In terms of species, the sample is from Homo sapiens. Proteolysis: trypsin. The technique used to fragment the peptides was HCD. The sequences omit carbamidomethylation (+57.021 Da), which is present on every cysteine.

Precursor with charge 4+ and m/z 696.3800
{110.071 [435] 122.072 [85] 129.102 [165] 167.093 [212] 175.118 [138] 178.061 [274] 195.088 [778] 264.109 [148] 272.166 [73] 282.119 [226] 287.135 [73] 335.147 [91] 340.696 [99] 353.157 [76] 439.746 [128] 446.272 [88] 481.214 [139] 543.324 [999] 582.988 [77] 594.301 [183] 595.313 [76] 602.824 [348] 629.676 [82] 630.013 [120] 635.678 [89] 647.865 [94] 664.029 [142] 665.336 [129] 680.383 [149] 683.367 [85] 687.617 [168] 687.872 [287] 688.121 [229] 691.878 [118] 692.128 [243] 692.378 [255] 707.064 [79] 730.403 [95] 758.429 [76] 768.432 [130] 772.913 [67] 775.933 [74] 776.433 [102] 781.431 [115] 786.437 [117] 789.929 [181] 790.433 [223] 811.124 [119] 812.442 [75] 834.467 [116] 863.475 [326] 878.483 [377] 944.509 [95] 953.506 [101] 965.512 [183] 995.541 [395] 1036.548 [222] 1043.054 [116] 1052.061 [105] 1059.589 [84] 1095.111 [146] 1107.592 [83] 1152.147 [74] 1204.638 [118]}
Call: GHSAQIAKPIRPGQHPAASPTHPSAIR
Assignment confidence: 99%
Runners-up: none found
Molecular formula: C121H196N42O34
Calculated mass: 2781.4899 Da
Error: +0.4 ppm
Matched intensity: 75%
Cleavages seen: 17 of 26
Protein match: Kinesin-1 heavy chain (KIF5B, P33176)
Organism: Homo sapiens
Observed mass: 2781.491 Da
Fragment matches: y5 = 543.324, b2 = 195.088, immonium H = 110.071, y19(2+) = 995.541, y8 = 878.483, y12(2+) = 602.824, y25(3+) = 863.475, prec-17(4+) iso1 = 692.378, prec-17(4+) = 692.128, b3 = 282.119, b15(2+) iso1 = 790.433, y10 = 1036.548, a2 = 167.093, b6 = 594.301, y9 = 965.512, b15(2+) = 789.929, y6 = 680.383, b3-18 = 264.109, y21(2+) = 1095.111, y19(3+) = 664.029, b5 = 481.214, y1 = 175.118, b7 = 665.336, y8(2+) = 439.746, y12 = 1204.638, prec-18(4+) = 691.878, y24(3+) = 834.467, b21-18(2+) = 1043.054, y7 = 781.431, b21(2+) = 1052.061, y6(2+) = 340.696, y21(3+) = 730.403, b4-18 = 335.147, b19(3+) = 635.678, y4 = 446.272, y20(2+) = 1059.589, y11 = 1107.592, b17(3+) = 582.988, b4 = 353.157, internal SAQ = 287.135, y5(2+) = 272.166